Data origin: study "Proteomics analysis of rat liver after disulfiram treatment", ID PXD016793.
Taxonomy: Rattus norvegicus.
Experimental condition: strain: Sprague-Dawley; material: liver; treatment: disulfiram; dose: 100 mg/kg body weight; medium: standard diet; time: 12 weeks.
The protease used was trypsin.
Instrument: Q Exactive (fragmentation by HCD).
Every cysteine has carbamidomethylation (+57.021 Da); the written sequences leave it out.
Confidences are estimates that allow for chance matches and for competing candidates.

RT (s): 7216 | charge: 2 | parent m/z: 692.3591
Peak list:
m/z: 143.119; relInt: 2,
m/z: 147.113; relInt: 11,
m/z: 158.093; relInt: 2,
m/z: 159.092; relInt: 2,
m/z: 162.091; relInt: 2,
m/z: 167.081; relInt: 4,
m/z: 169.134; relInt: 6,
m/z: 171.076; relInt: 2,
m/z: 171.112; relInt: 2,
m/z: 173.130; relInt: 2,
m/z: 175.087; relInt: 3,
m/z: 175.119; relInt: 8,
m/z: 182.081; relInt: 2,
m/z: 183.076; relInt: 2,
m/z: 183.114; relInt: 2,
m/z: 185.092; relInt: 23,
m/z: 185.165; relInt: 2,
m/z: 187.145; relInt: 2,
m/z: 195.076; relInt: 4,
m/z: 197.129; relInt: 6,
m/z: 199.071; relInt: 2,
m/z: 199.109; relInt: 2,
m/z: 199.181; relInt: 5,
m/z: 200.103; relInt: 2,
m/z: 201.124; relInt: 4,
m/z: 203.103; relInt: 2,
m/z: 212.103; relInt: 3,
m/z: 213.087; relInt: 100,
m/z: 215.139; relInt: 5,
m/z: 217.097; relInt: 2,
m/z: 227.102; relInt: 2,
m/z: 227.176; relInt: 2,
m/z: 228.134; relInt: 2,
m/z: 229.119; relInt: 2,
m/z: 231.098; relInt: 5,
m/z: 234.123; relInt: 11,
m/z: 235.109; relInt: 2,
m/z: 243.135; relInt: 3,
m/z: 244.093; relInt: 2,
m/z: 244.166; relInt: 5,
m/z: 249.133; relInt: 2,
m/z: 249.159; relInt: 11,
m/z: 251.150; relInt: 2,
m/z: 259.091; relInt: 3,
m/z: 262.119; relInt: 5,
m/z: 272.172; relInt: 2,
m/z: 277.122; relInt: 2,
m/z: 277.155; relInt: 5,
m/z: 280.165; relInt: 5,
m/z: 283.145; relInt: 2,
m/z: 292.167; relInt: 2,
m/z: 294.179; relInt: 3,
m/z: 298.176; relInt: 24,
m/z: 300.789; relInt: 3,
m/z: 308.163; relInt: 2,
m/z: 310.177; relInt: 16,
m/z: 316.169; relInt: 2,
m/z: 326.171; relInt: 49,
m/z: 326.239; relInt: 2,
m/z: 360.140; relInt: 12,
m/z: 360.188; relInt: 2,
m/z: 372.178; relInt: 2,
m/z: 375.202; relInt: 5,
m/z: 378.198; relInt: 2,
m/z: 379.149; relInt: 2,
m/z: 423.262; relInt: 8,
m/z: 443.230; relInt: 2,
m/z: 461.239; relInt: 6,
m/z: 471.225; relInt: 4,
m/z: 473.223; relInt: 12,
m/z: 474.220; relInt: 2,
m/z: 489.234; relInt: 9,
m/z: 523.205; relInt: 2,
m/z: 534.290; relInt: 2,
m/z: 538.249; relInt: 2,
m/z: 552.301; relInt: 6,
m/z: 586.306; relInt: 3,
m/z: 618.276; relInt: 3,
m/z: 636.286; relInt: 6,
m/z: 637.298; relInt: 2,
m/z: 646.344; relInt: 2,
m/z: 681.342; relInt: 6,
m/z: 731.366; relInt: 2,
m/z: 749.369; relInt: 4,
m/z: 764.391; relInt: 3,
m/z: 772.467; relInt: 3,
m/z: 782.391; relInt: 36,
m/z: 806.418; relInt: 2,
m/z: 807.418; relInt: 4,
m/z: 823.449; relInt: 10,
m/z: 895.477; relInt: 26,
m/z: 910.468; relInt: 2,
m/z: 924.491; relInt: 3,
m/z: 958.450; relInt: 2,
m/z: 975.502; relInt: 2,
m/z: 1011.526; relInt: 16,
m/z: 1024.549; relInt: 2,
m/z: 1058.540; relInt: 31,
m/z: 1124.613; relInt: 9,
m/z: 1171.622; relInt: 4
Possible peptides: {"[Delta:H(2)C(2)]-EGLYITEEIYK": "strong"}
Theoretical neutral mass: 1382.6969 Da; Share of listed intensity explained: 67%; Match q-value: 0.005; Protein match: Arginase-1 (Arg1, P07824); Residues: 256-266; Species: Rattus norvegicus
Assignments:
147.113,y1
310.177,y2
423.262,y3
552.301,y4
681.342,y5
782.391,y6
895.477,y7
1058.540,y8
1171.622,y9
213.087,b2
326.171,b3
489.234,b4
292.167,y2-H2O
534.290,y4-H2O
195.076,b2-H2O
308.163,b3-H2O
471.225,b4-H2O
185.092,a2
298.176,a3
461.239,a4
143.119,int. GL-CO
171.112,int. GL
187.145,int. IT-CO
197.129,int. IT-H2O
203.103,int. TE-CO
215.139,int. IT
231.098,int. TE
243.135,int. EI
249.159,int. LY-CO
259.091,int. EE
277.155,int. LY
360.140,int. TEE
372.178,int. EEI
473.223,int. ITEE